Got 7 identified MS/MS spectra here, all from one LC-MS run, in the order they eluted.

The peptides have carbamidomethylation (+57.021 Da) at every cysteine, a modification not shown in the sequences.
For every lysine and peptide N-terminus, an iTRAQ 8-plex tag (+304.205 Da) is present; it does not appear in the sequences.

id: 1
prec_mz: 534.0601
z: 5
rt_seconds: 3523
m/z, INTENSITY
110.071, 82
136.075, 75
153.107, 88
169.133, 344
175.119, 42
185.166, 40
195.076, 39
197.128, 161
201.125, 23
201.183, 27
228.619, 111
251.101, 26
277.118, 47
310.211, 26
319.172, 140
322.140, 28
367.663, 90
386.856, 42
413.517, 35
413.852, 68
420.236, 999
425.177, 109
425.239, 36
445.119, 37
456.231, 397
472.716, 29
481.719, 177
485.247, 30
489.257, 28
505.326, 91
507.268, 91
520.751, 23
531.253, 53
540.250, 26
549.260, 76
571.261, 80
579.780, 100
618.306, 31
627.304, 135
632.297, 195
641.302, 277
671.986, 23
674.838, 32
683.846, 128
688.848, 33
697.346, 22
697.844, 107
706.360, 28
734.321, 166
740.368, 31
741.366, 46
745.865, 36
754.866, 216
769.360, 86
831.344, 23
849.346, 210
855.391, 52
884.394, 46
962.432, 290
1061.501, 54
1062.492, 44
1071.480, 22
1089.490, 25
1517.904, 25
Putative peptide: DSFDDRGPSLNPVLDYDHGSR
P(correct): 99%
Precursor mass error: -1.3 ppm
Bond coverage: 17 of 20
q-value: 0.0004
Precursor neutral mass: 2665.264 Da
Residues whose order the peaks leave open: F3-D4, P8-S9, G19-S20
Annotation: imm. H at 110.071 | imm. Y at 136.075 | int(PV-CO) at 169.133 | y1 at 175.119 | int(PV) at 197.128 | int(SL) at 201.125 | y4(2+) at 228.619 | int(PVL) at 310.211 | y3 at 319.172 | y6(2+) at 367.663 | y10(3+) at 386.856 | b1 at 420.236 | y7(2+) at 425.177 | int(PVLD) at 425.239 | y4 at 456.231 | y8-H2O(2+) at 472.716 | y8(2+) at 481.719 | b2-H2O at 489.257 | b2 at 507.268 | b6(2+) at 520.751 | y9(2+) at 531.253 | b7-H2O(2+) at 540.250 | b7(2+) at 549.260 | y5 at 571.261 | y10(2+) at 579.780 | b9-H2O(2+) at 632.297 | b9(2+) at 641.302 | b10(2+) at 697.844 | y6 at 734.321 | a4 at 741.366 | b11-H2O(2+) at 745.865 | b11(2+) at 754.866 | b4 at 769.360 | y7-H2O at 831.344 | y7 at 849.346 | b5 at 884.394 | y8 at 962.432 | y9 at 1061.501 | y9 isotope at 1062.492

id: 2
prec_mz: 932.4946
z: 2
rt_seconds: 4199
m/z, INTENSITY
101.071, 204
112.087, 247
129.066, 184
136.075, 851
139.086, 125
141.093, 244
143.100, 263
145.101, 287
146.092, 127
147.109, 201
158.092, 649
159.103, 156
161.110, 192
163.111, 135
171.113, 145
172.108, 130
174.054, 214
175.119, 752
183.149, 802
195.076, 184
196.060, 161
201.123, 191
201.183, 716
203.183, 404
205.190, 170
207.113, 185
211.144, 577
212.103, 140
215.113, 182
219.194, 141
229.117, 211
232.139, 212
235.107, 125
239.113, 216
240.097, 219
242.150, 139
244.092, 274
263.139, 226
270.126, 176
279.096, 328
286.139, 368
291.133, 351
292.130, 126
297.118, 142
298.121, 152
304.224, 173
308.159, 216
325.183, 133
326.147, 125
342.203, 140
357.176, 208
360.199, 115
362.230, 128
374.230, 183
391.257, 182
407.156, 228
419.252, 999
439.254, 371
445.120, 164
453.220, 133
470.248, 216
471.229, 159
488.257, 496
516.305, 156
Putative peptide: NPLLDLGAYDQQGR
P(correct): 90%
Precursor mass error: -2.5 ppm
Bond coverage: 6 of 13
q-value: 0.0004
Protein: Nuclear pore membrane glycoprotein 210 (Nup210, P11654)
Precursor neutral mass: 1862.975 Da
Residues whose order the peaks leave open: L3-D10
Annotation: imm. Q at 101.071 | imm. R-NH3 at 112.087 | imm. Y at 136.075 | y1-NH3 at 158.092 | y1 at 175.119 | y2-NH3 at 215.113 | y2 at 232.139 | int(LGA) at 242.150 | int(DLG) at 286.139 | int(GAY) at 292.130 | int(LLD) at 342.203 | int(DLGA) at 357.176 | y3 at 360.199 | a1 at 391.257 | int(YDQ) at 407.156 | b1 at 419.252 | int(PLLD) at 439.254 | y4-H2O at 470.248 | y4-NH3 at 471.229 | y4 at 488.257 | b2 at 516.305

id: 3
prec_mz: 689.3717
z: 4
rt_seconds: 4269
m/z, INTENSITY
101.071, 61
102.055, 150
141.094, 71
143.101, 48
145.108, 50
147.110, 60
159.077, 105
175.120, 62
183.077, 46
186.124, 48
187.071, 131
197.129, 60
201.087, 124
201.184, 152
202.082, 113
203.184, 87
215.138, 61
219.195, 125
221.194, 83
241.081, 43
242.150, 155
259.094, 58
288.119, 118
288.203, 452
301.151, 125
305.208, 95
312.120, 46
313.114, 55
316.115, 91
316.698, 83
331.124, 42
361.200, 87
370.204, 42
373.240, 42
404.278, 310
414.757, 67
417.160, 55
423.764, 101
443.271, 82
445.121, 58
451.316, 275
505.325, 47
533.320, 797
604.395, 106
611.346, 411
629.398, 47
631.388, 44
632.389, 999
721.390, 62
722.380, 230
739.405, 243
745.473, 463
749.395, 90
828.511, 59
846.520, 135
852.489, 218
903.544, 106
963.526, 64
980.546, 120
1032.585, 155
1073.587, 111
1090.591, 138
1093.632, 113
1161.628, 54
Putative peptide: VEVITGEEAESNVLQIQCK
P(correct): 99%
Precursor mass error: -5.6 ppm
Bond coverage: 14 of 18
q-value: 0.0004
Precursor neutral mass: 2753.458 Da
Residues whose order the peaks leave open: A9-V13
Annotation: imm. Q at 101.071 | imm. E at 102.055 | int(TG) at 159.077 | int(EA-H2O) at 183.077 | int(GE) at 187.071 | int(IT-H2O) at 197.129 | int(EA) at 201.087 | int(SN) at 202.082 | int(IT) at 215.138 | int(EE-H2O) at 241.081 | int(LQ) at 242.150 | int(EE) at 259.094 | int(TGE) at 288.119 | int(SNV) at 301.151 | intact tag at 305.208 | int(ESN-H2O) at 313.114 | int(GEE) at 316.115 | int(ESN) at 331.124 | y3(2+) at 370.204 | b1 at 404.278 | int(TGEE) at 417.160 | y1 at 451.316 | a2 at 505.325 | b2 at 533.320 | a3 at 604.395 | y2 at 611.346 | b3 at 632.389 | y3-H2O at 721.390 | y3-NH3 at 722.380 | y3 at 739.405 | b4 at 745.473 | b5-H2O at 828.511 | b5 at 846.520 | y4 at 852.489 | b6 at 903.544 | y5-NH3 at 963.526 | y5 at 980.546 | b7 at 1032.585 | y6 at 1093.632 | b8 at 1161.628

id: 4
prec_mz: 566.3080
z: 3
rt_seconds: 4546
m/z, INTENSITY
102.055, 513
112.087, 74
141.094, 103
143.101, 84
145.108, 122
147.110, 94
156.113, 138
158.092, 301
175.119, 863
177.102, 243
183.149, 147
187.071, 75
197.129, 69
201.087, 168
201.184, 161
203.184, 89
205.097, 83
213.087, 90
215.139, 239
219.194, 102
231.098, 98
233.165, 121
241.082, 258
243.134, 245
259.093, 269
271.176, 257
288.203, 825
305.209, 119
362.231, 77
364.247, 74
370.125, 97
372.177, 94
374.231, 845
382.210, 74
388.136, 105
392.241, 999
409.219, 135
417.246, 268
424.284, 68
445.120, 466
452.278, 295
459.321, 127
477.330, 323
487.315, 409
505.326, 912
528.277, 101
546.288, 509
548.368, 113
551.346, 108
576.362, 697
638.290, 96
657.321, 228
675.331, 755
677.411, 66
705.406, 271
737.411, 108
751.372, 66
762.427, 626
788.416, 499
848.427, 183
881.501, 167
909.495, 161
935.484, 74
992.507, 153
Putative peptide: SLAEGFLEEELR
P(correct): 99%
Precursor mass error: +2.1 ppm
Bond coverage: 11 of 11
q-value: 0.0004
Protein: Single-strand selective monofunctional uracil-DNA glycosylase (Smug1, Q811Q1)
Precursor neutral mass: 1695.902 Da
Residues whose order the peaks leave open: none
Annotation: imm. E at 102.055 | imm. R-NH3 at 112.087 | y1-NH3 at 158.092 | y1 at 175.119 | int(GF-CO) at 177.102 | int(EG) at 187.071 | int(AE) at 201.087 | int(GF) at 205.097 | int(LE-CO) at 215.139 | int(EE-CO) at 231.098 | int(EE-H2O) at 241.082 | int(LE) at 243.134 | int(EE) at 259.093 | y2-NH3 at 271.176 | y2 at 288.203 | intact tag at 305.209 | a1 at 364.247 | int(EEE-H2O) at 370.125 | int(LEE) at 372.177 | int(EEE) at 388.136 | b1 at 392.241 | y3 at 417.246 | a2 at 477.330 | b2-H2O at 487.315 | b2 at 505.326 | y4-H2O at 528.277 | y4 at 546.288 | a3 at 548.368 | b3 at 576.362 | y5-H2O at 657.321 | y5 at 675.331 | a4 at 677.411 | b4 at 705.406 | b5 at 762.427 | y6 at 788.416 | a6 at 881.501 | b6 at 909.495 | y7 at 935.484 | y8 at 992.507

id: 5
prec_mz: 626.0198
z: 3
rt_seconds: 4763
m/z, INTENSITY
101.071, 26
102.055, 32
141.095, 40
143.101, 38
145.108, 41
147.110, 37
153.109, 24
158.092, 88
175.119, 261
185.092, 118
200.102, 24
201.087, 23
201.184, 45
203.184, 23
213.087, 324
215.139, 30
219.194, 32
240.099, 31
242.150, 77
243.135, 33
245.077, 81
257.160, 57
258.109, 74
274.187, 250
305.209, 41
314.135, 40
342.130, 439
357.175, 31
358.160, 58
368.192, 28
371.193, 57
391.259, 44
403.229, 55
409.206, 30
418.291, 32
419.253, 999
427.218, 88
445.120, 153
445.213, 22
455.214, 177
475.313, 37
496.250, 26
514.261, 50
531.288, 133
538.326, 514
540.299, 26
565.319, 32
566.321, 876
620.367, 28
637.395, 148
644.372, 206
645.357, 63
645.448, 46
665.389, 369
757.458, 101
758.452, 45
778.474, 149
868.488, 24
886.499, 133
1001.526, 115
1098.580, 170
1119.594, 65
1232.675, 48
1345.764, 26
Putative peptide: NFVLPDEIIQEVR
P(correct): 99%
Precursor mass error: -1.8 ppm
Bond coverage: 12 of 12
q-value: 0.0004
Protein: RCG38412, isoform CRA_f (Mrgbp, A6KM93)
Precursor neutral mass: 1875.038 Da
Residues whose order the peaks leave open: none
Annotation: imm. Q at 101.071 | imm. E at 102.055 | y1-NH3 at 158.092 | y1 at 175.119 | int(PD-CO) at 185.092 | int(PD) at 213.087 | int(EI-CO) at 215.139 | int(QE-H2O) at 240.099 | int(IQ) at 242.150 | int(EI) at 243.135 | int(DE) at 245.077 | y2-NH3 at 257.160 | int(QE) at 258.109 | y2 at 274.187 | intact tag at 305.209 | int(PDE) at 342.130 | int(QEV) at 357.175 | int(DEI) at 358.160 | int(IQE) at 371.193 | a1 at 391.259 | y3 at 403.229 | b1 at 419.253 | int(LPDE) at 455.214 | y4-NH3 at 514.261 | y4 at 531.288 | a2 at 538.326 | b2 at 566.321 | a3 at 637.395 | y5 at 644.372 | b3 at 665.389 | y6 at 757.458 | y6 isotope at 758.452 | b4 at 778.474 | y7-H2O at 868.488 | y7 at 886.499 | y8 at 1001.526 | y9 at 1098.580 | b7 at 1119.594 | b8 at 1232.675 | b9 at 1345.764

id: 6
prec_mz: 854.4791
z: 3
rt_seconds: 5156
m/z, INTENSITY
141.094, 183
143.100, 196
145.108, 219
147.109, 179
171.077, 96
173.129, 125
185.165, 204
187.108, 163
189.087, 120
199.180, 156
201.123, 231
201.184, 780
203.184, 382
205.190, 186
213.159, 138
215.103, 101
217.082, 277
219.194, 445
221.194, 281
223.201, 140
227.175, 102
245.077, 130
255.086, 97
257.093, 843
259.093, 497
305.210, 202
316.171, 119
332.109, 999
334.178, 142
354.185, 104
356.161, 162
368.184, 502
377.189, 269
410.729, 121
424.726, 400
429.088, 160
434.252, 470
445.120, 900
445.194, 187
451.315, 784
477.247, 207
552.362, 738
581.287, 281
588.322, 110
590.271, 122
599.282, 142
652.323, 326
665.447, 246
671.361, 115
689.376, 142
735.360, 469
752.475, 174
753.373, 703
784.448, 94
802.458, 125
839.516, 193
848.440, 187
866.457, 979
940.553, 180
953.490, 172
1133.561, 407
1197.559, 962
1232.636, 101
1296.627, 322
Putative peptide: EM[Oxidation]ATISEDVIIVTSSLTK
P(correct): 99%
Precursor mass error: +0.9 ppm
Bond coverage: 14 of 17
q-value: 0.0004
Protein: Coatomer subunit gamma-2 (Copg2, D4ABY2)
Precursor neutral mass: 2560.415 Da
Residues whose order the peaks leave open: E7-D8, I10-V12
Annotation: intact tag at 305.210 | int(SED) at 332.109 | b1 at 434.252 | int(ISED) at 445.194 | y1 at 451.315 | y2 at 552.362 | b2 at 581.287 | b3-CH4SO at 588.322 | b3 at 652.323 | y3 at 665.447 | b4-CH4SO at 689.376 | b4-H2O at 735.360 | y4 at 752.475 | b4 at 753.373 | b5-CH4SO at 802.458 | y5 at 839.516 | b5-H2O at 848.440 | b5 at 866.457 | y6 at 940.553 | b6 at 953.490 | b8-CH4SO at 1133.561 | b8 at 1197.559 | b9-CH4SO at 1232.636 | b9 at 1296.627

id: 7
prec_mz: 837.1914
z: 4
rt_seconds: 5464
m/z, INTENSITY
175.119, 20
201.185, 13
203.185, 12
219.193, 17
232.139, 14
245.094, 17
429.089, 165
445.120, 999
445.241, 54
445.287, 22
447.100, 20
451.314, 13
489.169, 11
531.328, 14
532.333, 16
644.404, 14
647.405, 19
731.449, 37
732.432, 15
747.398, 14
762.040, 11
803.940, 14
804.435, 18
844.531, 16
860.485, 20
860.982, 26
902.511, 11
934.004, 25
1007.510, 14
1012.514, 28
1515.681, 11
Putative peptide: TQIYSDPLRDLLM[Oxidation]FPM[Oxidation]EDISLSVIGR
P(correct): 90%
Precursor mass error: +1.8 ppm
Bond coverage: 13 of 25
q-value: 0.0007
Protein: Dedicator of cytokinesis 11 (Dock11, A0A0G2JV16)
Precursor neutral mass: 3344.736 Da
Residues whose order the peaks leave open: T1-I3, Y4-D6, P7-D10, P15-D18, S22-I24
Annotation: y1 at 175.119 | y2 at 232.139 | y5 at 531.328 | y6 at 644.404 | b3 at 647.405 | y7 at 731.449 | b10(2+) at 747.398 | b11(2+) at 803.940 | b11(2+) isotope at 804.435 | y8 at 844.531 | b12(2+) at 860.485 | b12(2+) isotope at 860.982 | b13(2+) at 934.004 | b14(2+) at 1007.510 | b6 at 1012.514

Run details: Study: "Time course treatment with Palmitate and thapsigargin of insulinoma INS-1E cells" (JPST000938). Derived from Rattus rattus. The sample: material: INS-1E insulinoma cells; strain: INS-1E. The proteins were cleaved with trypsin. The instrument was LTQ Orbitrap Velos, and the fragmentation method was HCD.